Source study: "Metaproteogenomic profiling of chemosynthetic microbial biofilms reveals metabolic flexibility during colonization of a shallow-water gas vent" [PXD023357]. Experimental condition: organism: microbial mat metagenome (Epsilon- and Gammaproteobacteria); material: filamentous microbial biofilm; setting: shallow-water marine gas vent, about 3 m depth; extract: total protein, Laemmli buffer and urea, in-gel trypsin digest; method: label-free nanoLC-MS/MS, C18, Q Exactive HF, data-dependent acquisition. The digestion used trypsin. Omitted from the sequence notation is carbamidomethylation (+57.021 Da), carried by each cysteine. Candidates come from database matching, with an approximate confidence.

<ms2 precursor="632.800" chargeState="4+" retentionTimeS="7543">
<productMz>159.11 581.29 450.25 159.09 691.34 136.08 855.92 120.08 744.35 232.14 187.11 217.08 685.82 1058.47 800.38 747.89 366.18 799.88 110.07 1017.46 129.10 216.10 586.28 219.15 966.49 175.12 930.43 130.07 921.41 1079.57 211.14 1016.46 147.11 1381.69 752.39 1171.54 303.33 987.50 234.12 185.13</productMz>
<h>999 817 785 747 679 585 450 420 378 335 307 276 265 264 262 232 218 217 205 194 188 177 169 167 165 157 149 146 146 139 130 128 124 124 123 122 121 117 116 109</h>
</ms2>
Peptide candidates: {"EVHIVSAHNPNDGVEWYMGAFR": "90%"}
Theoretical neutral mass: 2527.1703 Da
Bond coverage: 9 of 21
Observed mass: 2527.171 Da
Matched peaks:
175.12	y1
450.25	y4
581.29	y5
744.35	y6
930.43	y7
800.38	y21+++
366.18	b3
987.50	b9
685.82	b13++
799.88	b15++
1016.46	y18-H2O++
159.11	int(VS-CO)
187.11	int(VS)
110.07	imm. H
120.08	imm. F
136.08	imm. Y
159.09	imm. W